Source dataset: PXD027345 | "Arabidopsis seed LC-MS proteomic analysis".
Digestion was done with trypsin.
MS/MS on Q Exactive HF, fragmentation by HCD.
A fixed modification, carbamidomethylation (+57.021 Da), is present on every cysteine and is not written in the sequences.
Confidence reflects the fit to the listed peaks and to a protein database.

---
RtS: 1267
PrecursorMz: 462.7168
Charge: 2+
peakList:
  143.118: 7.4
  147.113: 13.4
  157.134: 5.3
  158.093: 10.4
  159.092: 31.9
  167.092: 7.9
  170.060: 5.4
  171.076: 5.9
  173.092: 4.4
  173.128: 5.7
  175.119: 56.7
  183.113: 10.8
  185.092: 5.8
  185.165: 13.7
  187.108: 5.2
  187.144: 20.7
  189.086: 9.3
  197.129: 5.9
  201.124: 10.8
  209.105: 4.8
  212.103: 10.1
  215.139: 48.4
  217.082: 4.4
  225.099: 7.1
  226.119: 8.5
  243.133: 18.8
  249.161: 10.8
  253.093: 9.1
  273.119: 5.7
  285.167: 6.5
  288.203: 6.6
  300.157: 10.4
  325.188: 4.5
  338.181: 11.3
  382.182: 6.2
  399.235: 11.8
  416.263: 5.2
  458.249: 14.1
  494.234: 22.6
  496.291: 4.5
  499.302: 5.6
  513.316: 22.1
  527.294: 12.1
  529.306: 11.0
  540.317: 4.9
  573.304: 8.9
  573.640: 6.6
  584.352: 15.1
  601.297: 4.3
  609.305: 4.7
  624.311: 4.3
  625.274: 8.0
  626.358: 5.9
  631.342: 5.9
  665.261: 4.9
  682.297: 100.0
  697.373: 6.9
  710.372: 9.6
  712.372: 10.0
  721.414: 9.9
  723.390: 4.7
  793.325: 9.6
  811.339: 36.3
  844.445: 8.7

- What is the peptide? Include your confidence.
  {"LEGMGFDR": "99%"}

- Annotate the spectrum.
  y1+ 175.119
y4+ 494.234
y5+ 625.274
y6+ 682.297
y7+ 811.339
b2+ 243.133
b3+ 300.157
y1-NH3+ 158.093
y2-NH3+ 273.119
y7-H2O+ 793.325
a2+ 215.139

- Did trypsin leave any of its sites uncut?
  The peptide contains none.

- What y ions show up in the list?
  y1, y4, y5, y6 and y7.

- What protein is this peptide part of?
  Ubiquitin receptor RAD23d (RAD23D, Q84L30), residues 340 to 347 (shared; other genes: 2).